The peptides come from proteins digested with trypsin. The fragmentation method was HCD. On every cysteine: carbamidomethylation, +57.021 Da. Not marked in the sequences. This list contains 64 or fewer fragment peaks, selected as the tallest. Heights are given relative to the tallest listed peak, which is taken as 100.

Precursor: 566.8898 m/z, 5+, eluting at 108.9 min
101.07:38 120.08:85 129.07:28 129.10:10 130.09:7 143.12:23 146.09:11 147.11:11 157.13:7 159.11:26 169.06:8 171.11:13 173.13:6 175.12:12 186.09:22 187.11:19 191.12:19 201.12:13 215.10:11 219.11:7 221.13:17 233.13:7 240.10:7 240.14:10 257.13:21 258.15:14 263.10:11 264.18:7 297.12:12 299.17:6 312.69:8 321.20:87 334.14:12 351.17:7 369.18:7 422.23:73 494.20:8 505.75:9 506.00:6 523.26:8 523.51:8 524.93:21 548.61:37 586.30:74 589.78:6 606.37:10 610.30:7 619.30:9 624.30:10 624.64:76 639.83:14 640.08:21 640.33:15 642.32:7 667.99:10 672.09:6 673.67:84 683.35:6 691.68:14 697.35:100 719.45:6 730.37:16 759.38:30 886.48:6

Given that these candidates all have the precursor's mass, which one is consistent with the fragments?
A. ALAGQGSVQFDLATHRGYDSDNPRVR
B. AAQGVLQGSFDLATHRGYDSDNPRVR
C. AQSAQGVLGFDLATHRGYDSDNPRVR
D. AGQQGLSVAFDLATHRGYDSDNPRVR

D. Per candidate, the matched b and y ions number 10 for A, 10 for B, 12 for C and 15 for D.

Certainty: very strong
Peak assignments:
101.07,a2
120.08,imm(F)
129.07,b2
143.12,internal GL-CO
159.11,internal SV-CO
171.11,internal GL
173.13,internal LS-CO
175.12,y1
186.09,internal GQ
187.11,internal SV
191.12,internal AF-CO
201.12,internal LS
219.11,internal AF
240.10,b3-NH3
240.14,internal GLS-H2O
257.13,b3
258.15,internal GLS
263.10,internal FD
264.18,y4++
299.17,internal QGL
312.69,y5-NH3++
321.20,y5++
334.14,internal AFD
422.23,y7++
524.93,y13+++
548.61,y14+++
586.30,y15+++
589.78,y10++
624.64,y16+++
673.67,y17+++
697.35,y18+++
730.37,y19+++
759.38,y20+++